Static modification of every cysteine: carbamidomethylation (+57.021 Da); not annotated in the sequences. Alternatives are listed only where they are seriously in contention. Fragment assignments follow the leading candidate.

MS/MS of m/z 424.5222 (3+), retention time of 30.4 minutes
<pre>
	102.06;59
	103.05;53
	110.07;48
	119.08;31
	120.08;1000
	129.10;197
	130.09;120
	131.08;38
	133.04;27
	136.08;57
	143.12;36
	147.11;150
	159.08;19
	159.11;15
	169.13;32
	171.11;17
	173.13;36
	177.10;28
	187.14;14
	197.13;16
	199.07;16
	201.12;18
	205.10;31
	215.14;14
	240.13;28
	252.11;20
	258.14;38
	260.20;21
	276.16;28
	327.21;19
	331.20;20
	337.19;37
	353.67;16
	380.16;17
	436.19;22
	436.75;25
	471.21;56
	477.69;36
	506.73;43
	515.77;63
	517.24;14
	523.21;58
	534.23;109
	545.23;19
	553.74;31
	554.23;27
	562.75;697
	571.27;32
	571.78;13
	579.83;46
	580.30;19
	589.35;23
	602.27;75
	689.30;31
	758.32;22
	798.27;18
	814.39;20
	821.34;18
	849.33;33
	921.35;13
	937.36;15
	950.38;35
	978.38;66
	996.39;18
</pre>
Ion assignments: [(147.11, "y1 +K"), (276.16, "y2 +E"), (436.19, "y3 +C"), (798.27, "y6 +CDS"), (477.69, "y7++ +R"), (534.23, "y8++ +I"), (562.75, "y9++ +G"), (205.10, "b2 +FG"), (129.10, "y1-H2O"), (130.09, "y1-NH3"), (258.14, "y2-H2O"), (553.74, "y9-H2O++"), (554.23, "y9-NH3++"), (177.10, "a2"), (143.12, "internal GI-CO"), (171.11, "internal GI"), (327.21, "internal GIR"), (102.06, "E immonium"), (120.08, "F immonium"), (133.04, "C(cam) immonium")]
Candidate: FGIRCDSCEK (confident, 99%)
Modifications: only the fixed ones | Formula: C51H82N16O18S2 | Error: +1.0 ppm | Share of listed intensity explained: 67% | Source protein: Actin-binding LIM protein 2 (ABLIM2, Q6H8Q1) | Residues: 208-217 | Order not shown by the fragments: C5-S7

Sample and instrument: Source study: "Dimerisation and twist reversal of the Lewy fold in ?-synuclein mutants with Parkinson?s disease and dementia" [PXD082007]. Origin (species): Homo sapiens. Conditions of this sample: material: brain; extract: sarkosyl-insoluble fraction; method: label-free LC-MS/MS, Q Exactive Plus. The proteins had been digested by trypsin. Fragmentation technique: HCD.